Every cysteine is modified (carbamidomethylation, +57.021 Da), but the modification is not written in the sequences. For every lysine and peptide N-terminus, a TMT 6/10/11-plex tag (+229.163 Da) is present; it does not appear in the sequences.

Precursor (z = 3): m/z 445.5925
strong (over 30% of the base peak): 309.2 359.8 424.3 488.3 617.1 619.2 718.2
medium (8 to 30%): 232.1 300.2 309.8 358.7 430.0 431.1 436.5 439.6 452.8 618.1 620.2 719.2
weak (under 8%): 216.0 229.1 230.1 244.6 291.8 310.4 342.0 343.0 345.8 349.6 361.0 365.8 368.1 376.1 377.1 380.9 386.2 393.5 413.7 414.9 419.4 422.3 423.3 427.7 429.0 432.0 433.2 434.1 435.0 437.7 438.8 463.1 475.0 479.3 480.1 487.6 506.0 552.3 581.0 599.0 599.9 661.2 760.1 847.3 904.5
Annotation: 232.1: y2, 244.6: y5++, 300.2: y6-H2O++, 309.2: y6++, 342.0: y3-H2O, 358.7: y7++, 359.8: y3, 361.0: y3 isotope, 424.3: b5++, 439.6: p-H2O+++, 452.8: b6++, 488.3: b7++, 552.3: b8++, 617.1: y6, 618.1: y6 isotope, 619.2: b3, 620.2: b3 isotope, 718.2: b4, 719.2: b4 isotope, 847.3: b5, 904.5: b6
Peptide candidates:
  LYLVEGAQGR (0.99)
Modifications: only the fixed ones | Calculated mass: 1333.7557 Da | Backbone bonds with an ion: 6 of 9 | Source protein: Ephrin-B3 (Efnb3, O35393)

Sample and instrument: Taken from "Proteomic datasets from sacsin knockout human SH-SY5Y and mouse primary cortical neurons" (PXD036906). The sample under study is from Mus musculus. Digestion protease: trypsin. Peptide fragmentation: CID. Low-resolution MS/MS; allow 0.5 m/z on fragment masses.